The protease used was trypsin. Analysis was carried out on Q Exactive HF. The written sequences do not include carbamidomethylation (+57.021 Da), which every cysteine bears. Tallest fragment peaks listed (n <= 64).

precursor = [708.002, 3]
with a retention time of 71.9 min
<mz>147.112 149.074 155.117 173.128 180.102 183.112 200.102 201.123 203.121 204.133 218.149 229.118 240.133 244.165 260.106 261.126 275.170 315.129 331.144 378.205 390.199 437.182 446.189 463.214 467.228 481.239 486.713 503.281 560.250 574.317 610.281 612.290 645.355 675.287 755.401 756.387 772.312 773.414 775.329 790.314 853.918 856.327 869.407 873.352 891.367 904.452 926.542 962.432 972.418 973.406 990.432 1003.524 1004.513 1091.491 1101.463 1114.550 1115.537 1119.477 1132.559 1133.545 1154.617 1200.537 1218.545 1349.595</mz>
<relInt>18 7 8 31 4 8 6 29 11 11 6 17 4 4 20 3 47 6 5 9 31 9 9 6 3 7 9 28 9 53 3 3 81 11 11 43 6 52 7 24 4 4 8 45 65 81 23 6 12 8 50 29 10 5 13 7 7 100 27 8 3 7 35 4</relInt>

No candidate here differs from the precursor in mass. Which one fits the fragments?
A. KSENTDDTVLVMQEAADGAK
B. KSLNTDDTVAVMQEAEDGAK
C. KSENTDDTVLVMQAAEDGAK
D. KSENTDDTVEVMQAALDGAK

Candidate D.

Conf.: confident, 99%
Fragment matches: 147.11 y_1, 200.10 internal QA, 201.12 y_2-NH3, 218.15 y_2, 229.12 internal VE, 260.11 internal MQ, 275.17 y_3, 331.14 internal MQA, 378.21 y_8-H2O 2+, 390.20 y_4, 437.18 b_8-H2O 2+, 446.19 b_8 2+, 486.71 b_9-H2O 2+, 503.28 y_5, 574.32 y_6, 645.36 y_7, 675.29 b_6, 755.40 y_8-H2O, 756.39 y_8-NH3, 772.31 b_7-H2O, 773.41 y_8, 790.31 b_7, 873.35 b_8-H2O, 891.37 b_8, 904.45 y_9, 972.42 b_9-H2O, 973.41 b_9-NH3, 990.43 b_9, 1003.52 y_10, 1101.46 b_10-H2O, 1114.55 y_11-H2O, 1115.54 y_11-NH3, 1119.48 b_10, 1132.56 y_11, 1200.54 b_11-H2O, 1218.55 b_11, 1349.60 b_12